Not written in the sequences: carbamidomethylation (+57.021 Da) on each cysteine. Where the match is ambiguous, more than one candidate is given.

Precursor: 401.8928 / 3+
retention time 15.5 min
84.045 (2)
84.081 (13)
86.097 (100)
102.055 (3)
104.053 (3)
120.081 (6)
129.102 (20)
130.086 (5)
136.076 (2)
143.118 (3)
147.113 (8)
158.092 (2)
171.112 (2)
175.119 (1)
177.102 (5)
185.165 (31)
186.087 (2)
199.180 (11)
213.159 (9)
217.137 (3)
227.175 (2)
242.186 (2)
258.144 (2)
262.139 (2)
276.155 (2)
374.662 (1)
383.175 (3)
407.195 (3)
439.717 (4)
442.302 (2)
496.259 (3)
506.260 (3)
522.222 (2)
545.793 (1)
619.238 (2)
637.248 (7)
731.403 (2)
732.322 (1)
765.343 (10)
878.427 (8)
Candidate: IVILKDDMEK
How sure: very likely
Molecular formula: C53H94N12O17S; Calculated mass: 1202.6581 Da; Mass error: -1.2 ppm; Intensity explained: 87%; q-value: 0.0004; Protein match: DUF1911 domain-containing protein (Cthe_1196, A3DEP9); Position in protein: 29-38; Neutral mass: 1202.657 Da
Marked peaks: immonium E-H2O = 84.045; immonium K-NH3 = 84.081; immonium L/I = 86.097; immonium E = 102.055; immonium M = 104.053; y1-H2O+ = 129.102; y1-NH3+ = 130.086; y1+ = 147.113; a2+ = 185.165; int IL-CO = 199.180; b2+ = 213.159; int IL = 227.175; int LK = 242.186; y2-H2O+ = 258.144; y2+ = 276.155; y6-NH3++ = 374.662; y6++ = 383.175; y3+ = 407.195; y7++ = 439.717; y8++ = 496.259; y4+ = 522.222; y9++ = 545.793; y5-H2O+ = 619.238; y5+ = 637.248; y6+ = 765.343; y7+ = 878.427

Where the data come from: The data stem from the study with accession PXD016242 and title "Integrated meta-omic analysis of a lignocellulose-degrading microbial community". The sample: organism: SEM1b microbial consortium (Ruminiclostridium thermocellum, Coprothermobacter proteolyticus, Methanothermobacter thermautotrophicus and others); material: cells from culture; medium: spruce cellulose medium; time: 13 h. Enzymatic digestion was performed using trypsin. Data were collected with HCD fragmentation on Q Exactive.